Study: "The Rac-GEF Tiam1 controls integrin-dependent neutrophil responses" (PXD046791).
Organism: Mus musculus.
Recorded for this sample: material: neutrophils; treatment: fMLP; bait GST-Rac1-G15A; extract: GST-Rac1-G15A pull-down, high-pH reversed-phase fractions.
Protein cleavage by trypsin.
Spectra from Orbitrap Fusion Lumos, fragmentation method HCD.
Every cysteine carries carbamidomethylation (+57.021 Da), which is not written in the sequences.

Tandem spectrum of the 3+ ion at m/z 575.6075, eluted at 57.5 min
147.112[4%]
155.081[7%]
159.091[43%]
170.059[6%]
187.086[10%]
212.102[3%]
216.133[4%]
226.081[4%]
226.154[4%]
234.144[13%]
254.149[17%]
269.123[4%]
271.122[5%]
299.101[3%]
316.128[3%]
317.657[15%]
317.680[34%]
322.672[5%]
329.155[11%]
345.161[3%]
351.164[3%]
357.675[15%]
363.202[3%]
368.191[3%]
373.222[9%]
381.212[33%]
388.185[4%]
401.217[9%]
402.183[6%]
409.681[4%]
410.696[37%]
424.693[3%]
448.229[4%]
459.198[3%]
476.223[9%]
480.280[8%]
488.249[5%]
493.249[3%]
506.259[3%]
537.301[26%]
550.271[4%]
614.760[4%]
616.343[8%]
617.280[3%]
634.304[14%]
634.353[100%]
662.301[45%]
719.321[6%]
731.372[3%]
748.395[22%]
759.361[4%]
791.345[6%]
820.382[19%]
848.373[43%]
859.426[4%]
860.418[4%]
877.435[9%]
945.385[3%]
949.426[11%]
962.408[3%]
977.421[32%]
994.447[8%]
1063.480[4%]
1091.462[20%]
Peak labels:
147.11 → y1
234.14 → y2
381.21 → y3
480.28 → y4
537.30 → y5
634.35 → y6
317.68 → y6²⁺
748.40 → y7
877.44 → y8
329.16 → b3
476.22 → b4
662.30 → b5
848.37 → b6
424.69 → b6²⁺
977.42 → b7
1091.46 → b8
216.13 → y2-H2O
363.20 → y3-H2O
616.34 → y6-H2O
731.37 → y7-NH3
859.43 → y8-H2O
860.42 → y8-NH3
459.20 → b4-NH3
614.76 → b10-NH3²⁺
448.23 → a4
634.30 → a5
820.38 → a6
949.43 → a7
155.08 → internal PG
212.10 → internal NP
254.15 → internal PGV
269.12 → internal NPG
316.13 → internal WE
368.19 → internal NPGV
401.22 → internal PGVF
488.25 → internal PGVFS
159.09 → imm W
Best match: GDRFWWENPGVFSK
Certainty: very high, 99%
Molecular formula: C82H109N21O21 | Monoisotopic mass: 1723.8107 Da | Precursor error: -5.8 ppm | Explained intensity: 77% | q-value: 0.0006 | Protein's organism: Mus musculus | Residues the ladder does not order: G1-R3